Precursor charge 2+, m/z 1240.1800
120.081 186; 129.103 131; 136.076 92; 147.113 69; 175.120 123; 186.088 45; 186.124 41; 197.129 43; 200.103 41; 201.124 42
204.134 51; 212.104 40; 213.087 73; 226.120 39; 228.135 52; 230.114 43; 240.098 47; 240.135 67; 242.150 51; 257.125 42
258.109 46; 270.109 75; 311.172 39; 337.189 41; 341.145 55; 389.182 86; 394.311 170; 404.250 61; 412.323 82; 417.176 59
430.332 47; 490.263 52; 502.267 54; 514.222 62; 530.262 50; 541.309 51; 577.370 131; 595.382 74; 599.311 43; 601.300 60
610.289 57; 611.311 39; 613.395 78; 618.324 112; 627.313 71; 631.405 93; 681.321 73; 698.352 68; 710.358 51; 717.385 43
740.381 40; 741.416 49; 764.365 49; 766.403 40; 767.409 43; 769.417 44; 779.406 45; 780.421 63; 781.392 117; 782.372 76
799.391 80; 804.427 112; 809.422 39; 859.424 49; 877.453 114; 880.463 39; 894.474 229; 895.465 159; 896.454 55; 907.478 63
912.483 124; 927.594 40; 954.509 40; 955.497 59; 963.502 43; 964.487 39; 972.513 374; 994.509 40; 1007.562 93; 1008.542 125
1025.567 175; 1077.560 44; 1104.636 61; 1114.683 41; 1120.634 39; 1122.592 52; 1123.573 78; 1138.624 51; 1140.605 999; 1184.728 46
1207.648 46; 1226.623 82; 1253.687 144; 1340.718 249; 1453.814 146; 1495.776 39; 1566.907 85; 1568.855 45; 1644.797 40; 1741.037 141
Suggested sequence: NAAQELATLLLSLPAPASVQQQSK with an M+1 precursor (0.90)
Chemical formula: C108H184N30O36; Order not fixed by the main ion series: N1-A2, Q4-E5, P14-A15, P16-A17, Q21-S23
Peak annotations:
ion	m/z
y1-H2O	129.10
y1	147.11
b2	186.09
AQ internal	200.10
LS internal	201.12
VQ internal	228.14
QE-CO internal	230.11
b3-NH3	240.10
APA internal	240.14
b3	257.13
QE internal	258.11
PAPA internal	337.19
y4	490.26
b5	514.22
y5-NH3	601.30
b6-NH3	610.29
y5	618.32
b6	627.31
b7-NH3	681.32
b7	698.35
y6	717.39
b8-H2O	781.39
b8-NH3	782.37
b8	799.39
y7	804.43
b9-H2O	894.47
b9-NH3	895.47
b9	912.48
y9-H2O	954.51
y9-NH3	955.50
y9	972.51
b10-H2O	1007.56
b10-NH3	1008.54
b10	1025.57
b11-H2O	1120.63
y11-H2O	1122.59
y11-NH3	1123.57
y11	1140.61
y12	1253.69
y13	1340.72
y14	1453.81
y15	1566.91

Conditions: Sample origin: Homo sapiens. Conditions of this sample: run type: fraction series; strain: HEK293; material: cells; dose: 250 µg peptide; fraction: 04. The protein sample was treated with trypsin for digestion. Fragmentation technique: HCD.